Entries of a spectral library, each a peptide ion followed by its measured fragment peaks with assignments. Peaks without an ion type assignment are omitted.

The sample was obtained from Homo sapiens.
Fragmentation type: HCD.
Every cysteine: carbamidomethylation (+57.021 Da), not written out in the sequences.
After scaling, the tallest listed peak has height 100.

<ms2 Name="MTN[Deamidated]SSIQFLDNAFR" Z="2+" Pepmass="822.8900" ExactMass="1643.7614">
<Mz>120.081 175.119 205.100 233.095 242.150 322.187 348.121 435.153 504.173 507.270 617.259 622.294 735.381 882.446 992.483 993.486 1010.505 1123.594 1297.663 1412.668</Mz>
<ab>24 24 20 22 5 11 14 7 14 35 13 39 49 76 14 32 100 33 19 21</ab>
<ion>"immonium F" "y1" "a2" "b2" "int. IQ" "y2" "b3" "b4" "b5-H2O" "y4" "b6-H2O" "y5" "y6" "y7" "y8-H2O" "y8-NH3" "y8" "y9" "y11" "y12"</ion>
</ms2>
Estimated confidence: almost certain, 99%

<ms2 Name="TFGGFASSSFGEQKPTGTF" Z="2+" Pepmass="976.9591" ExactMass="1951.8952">
<Mz>120.081 159.076 205.095 221.127 231.113 249.124 288.135 315.129 333.157 345.155 363.167 522.257 563.253 650.348 761.390 964.468 1111.542 1198.562 1285.593 1372.631</Mz>
<ab>72 13 15 100 11 34 17 18 16 23 14 85 48 72 25 64 24 34 34 61</ab>
<ion>"immonium F" "int. AS" "int. FG" "a2" "b2-H2O" "b2" "b3-H2O" "int. GEQ" "int. GGFA" "b4-H2O" "b4" "y5" "b6-H2O" "y6" "y7-NH3" "y9" "y10" "y11" "y12" "y13"</ion>
</ms2>
Estimated confidence: almost certain, 99%

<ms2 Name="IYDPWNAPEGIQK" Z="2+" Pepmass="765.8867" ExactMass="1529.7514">
<Mz>129.102 130.086 136.076 147.113 159.092 185.092 213.087 249.160 256.145 257.161 258.144 275.172 277.155 279.098 284.141 392.182 397.210 398.182 399.169 445.278 469.221 513.209 525.268 561.789 570.297 574.319 619.296 627.806 653.362 671.373 742.411 839.424 856.454 860.391 1042.533 1122.569 1139.587 1254.615</Mz>
<ab>11 4 34 10 16 8 8 51 22 5 12 13 21 7 27 28 5 18 8 18 17 5 8 7 55 4 5 10 4 100 47 8 60 9 26 5 70 23</ab>
<ion>"y1-H2O" "y1-NH3" "immonium Y" "y1" "immonium W" "int. DP-CO" "int. DP" "a2" "int. PW-CO" "y2-H2O" "y2-NH3" "y2" "b2" "int. YD" "int. PW" "b3" "int. PEGI" "int. PWN" "int. DPW" "y4" "int. PWNA" "int. DPWN" "int. PEGIQ" "y10-NH3²⁺" "y10²⁺" "y5" "y11-NH3²⁺" "y11²⁺" "y6-H2O" "y6" "y7" "y8-NH3" "y8" "b7" "y9" "y10-NH3" "y10" "y11"</ion>
</ms2>
Estimated confidence: almost certain, 99%

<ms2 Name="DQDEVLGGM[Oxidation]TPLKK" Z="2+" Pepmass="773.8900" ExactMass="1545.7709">
<Mz>129.102 130.086 147.112 216.098 226.081 227.066 229.118 244.092 245.076 275.207 339.238 342.092 344.143 359.119 460.167 470.152 471.136 472.204 485.343 488.161 559.231 569.219 570.206 587.229 594.831 652.348 652.849 707.865 726.449 741.892 764.889 765.379 783.468 790.446 829.457 847.468 896.551 960.550 995.623 1059.621 1188.668 1239.683 1303.683</Mz>
<ab>17 5 14 3 6 14 4 51 17 6 12 12 27 37 14 5 17 4 35 72 15 6 6 34 4 5 5 9 5 27 11 5 34 18 6 100 32 96 15 32 11 5 18</ab>
<ion>"y1-H2O" "y1-NH3" "y1" "a2" "b2-H2O" "b2-NH3" "int. EV" "b2" "int. DE" "y2" "int. PLK" "b3-NH3" "int. DEV" "b3" "a4" "b4-H2O" "b4-NH3" "int. QDEV" "y4" "b4" "a5" "b5-H2O" "b5-NH3" "b5" "y11²⁺" "y12²⁺" "y12²⁺ isotope" "y13-NH3²⁺" "y7-CH4SO" "p-CH4SO²⁺" "p-H2O²⁺" "p-NH3²⁺" "y8-CH4SO" "y7" "y8-H2O" "y8" "y9-CH4SO" "y9" "y10-CH4SO" "y10" "y11" "y12-CH4SO" "y12"</ion>
</ms2>
Estimated confidence: almost certain, 99%

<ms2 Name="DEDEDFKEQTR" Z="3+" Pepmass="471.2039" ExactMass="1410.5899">
<Mz>120.081 157.109 158.092 175.119 217.082 227.065 245.076 276.167 331.185 342.092 360.104 387.201 404.224 404.718 462.229 515.258 517.749 526.758 533.268 584.267 661.362 808.428</Mz>
<ab>16 2 3 16 94 7 44 21 17 4 30 6 37 39 13 5 8 7 100 29 36 18</ab>
<ion>"immonium F" "y1-H2O" "y1-NH3" "y1" "a2" "b2-H2O" "b2" "y2" "y5²⁺" "b3-H2O" "b3" "y3-NH3" "y3" "y6²⁺" "y7²⁺" "y4-H2O" "y8-H2O²⁺" "y8²⁺" "y4" "y9²⁺" "y5" "y6"</ion>
</ms2>
Estimated confidence: almost certain, 99%